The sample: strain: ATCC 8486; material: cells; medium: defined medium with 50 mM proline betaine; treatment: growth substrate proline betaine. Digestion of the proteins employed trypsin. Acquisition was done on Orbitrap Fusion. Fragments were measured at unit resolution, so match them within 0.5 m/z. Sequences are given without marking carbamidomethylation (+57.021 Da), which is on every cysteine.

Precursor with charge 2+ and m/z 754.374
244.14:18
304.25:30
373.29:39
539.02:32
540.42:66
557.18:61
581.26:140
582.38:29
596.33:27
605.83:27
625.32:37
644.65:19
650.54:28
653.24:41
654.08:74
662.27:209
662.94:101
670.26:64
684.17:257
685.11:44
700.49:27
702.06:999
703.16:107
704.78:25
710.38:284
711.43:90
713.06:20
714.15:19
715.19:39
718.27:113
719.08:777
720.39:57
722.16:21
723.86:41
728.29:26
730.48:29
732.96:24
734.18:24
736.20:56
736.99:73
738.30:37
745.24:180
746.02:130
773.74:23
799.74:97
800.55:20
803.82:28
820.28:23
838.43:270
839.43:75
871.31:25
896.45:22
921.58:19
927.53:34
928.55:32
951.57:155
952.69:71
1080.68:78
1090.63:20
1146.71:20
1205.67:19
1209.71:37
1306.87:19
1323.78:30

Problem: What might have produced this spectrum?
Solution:
1. AINEELKEYNER [almost certain]

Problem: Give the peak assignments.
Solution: y2 +ER 304.25 | y4 +YN 581.26 | y5 +E 710.38 | y6 +K 838.43 | y7 +L 951.57 | y8 +E 1080.68 | y9 +E 1209.71 | y10 +N 1323.78 | y10^2 662.27 | y11^2 +I 719.08 | b5 557.18 | b6 +L 670.26 | b8 +KE 927.53 | b9 +Y 1090.63 | y6-18 820.28 | b5-17 540.42 | precursor-18^2 745.24 | y4 M+1 582.38 | y5 M+1 711.43 | y6 M+1 839.43 | y7 M+1 952.69